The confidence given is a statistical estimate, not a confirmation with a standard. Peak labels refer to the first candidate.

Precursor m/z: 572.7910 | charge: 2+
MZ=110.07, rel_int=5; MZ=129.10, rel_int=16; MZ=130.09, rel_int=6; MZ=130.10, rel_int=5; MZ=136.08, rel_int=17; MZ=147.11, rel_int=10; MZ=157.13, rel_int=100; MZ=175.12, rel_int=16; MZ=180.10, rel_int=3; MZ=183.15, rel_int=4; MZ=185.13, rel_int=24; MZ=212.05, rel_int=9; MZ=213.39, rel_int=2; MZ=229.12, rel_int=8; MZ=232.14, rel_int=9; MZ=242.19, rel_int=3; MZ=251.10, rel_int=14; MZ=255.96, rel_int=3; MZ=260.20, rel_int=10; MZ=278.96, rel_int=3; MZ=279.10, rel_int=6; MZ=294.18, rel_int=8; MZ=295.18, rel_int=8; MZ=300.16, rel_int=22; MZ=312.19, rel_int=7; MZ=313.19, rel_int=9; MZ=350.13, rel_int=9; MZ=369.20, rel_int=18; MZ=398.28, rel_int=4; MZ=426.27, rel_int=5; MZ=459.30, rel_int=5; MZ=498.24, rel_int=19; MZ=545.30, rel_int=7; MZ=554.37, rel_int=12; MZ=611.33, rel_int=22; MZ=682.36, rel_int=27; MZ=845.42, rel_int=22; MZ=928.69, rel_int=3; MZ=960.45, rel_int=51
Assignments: Imm-H = 110.07, Imm-Y = 136.08, a2 = 157.13, y1 = 175.12, b2 = 185.13, int ID = 229.12, y2 = 232.14, int DY-CO = 251.10, int DY = 279.10, b3 = 300.16, int DYA = 350.13, y3 = 369.20, y4 = 498.24, y5 = 611.33, y6 = 682.36, y7 = 845.42, y8 = 960.45
Plausible peptides: {"AIDYAIEHGR": 0.99}
PTMs: none
Calculated monoisotopic mass: 1143.5673 Da
Intensity explained: 74%
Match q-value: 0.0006
Organism: Bacillus subtilis
Specificity: one end was not made by the enzyme
Order not fixed by the main ion series: A1-I2

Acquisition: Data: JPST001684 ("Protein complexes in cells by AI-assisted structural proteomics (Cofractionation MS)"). Species sampled: Bacillus subtilis subsp. subtilis str. 168. Recorded for this sample: strain: 168. Digestion was done with trypsin. MS/MS acquired on Q Exactive.